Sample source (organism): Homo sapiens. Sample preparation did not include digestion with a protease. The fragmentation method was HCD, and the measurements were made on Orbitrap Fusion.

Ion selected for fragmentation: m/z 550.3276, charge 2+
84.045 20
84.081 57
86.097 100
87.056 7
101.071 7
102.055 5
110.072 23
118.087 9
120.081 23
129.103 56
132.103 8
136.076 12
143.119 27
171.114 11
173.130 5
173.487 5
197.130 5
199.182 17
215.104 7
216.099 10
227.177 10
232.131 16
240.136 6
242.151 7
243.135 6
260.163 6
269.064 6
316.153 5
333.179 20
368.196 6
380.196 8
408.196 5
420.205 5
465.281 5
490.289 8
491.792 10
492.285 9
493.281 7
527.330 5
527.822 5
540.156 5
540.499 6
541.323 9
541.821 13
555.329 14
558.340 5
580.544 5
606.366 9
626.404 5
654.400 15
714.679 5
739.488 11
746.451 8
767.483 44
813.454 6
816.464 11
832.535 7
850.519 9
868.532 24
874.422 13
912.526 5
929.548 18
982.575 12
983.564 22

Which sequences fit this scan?
GLLDRVITNV
Assignment confidence: 99%

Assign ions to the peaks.
86.097 (immonium L/I), 767.483 (b7), 143.119 (a2), 868.532 (b8), 333.179 (y3), 929.548 (y8), 199.182 (int. LL-CO), 232.131 (y2), 654.400 (b6), 555.329 (b5), 541.821 (prec-NH3++), 982.575 (b9), 171.114 (b2), 739.488 (a7), 816.464 (y7), 216.099 (int. TN), 491.792 (b9++), 227.177 (int. LL), 850.519 (b8-H2O), 541.323 (prec-H2O++), 118.087 (y1), 215.104 (y2-NH3), 87.056 (immonium N), 626.404 (a6), 912.526 (y8-NH3), 465.281 (y8++), 316.153 (y3-NH3)

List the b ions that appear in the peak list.
b2, b5, b6, b7, b8 and b9.

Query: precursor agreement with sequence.
Since the calculated m/z is 550.3271, the error works out to +0.9 ppm.